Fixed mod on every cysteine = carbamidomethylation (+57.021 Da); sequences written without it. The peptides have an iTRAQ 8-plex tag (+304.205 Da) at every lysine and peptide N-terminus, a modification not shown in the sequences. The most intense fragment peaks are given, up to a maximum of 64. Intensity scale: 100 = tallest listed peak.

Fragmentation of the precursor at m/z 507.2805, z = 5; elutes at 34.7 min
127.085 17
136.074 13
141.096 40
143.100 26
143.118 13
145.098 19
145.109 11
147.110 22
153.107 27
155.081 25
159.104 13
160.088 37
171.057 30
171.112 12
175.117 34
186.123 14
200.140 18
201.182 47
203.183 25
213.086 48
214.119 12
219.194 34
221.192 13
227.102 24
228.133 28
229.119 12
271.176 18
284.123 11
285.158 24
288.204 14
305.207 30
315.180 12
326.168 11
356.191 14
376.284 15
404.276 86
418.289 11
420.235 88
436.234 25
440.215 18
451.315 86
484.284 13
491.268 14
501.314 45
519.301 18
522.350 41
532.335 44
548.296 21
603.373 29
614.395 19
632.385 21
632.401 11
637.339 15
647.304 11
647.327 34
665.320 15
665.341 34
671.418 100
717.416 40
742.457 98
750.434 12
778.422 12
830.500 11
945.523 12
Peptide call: VQANLDTPDINIEGPEAK
Conf.: good, 90%
Modifications: only the fixed ones; Monoisotopic mass: 2531.3693 Da; Explained intensity: 22%; Organism: Mus musculus; Precursor neutral mass: 2531.366 Da
Peak labels: internal EGP at 284.12 | internal PDI at 326.17 | a(1) at 376.28 | b(1) at 404.28 | y(1) at 451.32 | y(2) at 522.35 | b(2) at 532.34 | b(3) at 603.37 | b(4) at 717.42 | b(5) at 830.50 | b(6) at 945.52

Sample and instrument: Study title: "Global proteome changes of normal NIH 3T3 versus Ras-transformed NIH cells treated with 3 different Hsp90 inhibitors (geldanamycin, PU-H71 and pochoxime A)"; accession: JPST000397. This sample is of Mus musculus origin. Experimental condition: material: cultured fibroblast cells; time: 24 h treatment; medium: DMEM with 10% fetal bovine serum; mixed in run: normal NIH-3T3 and Ras-transformed NIH-3T3 cells treated with vehicle (DMSO), geldanamycin, PU-H71 or pochoxime A. Enzyme: trypsin. Acquired on TripleTOF 5600.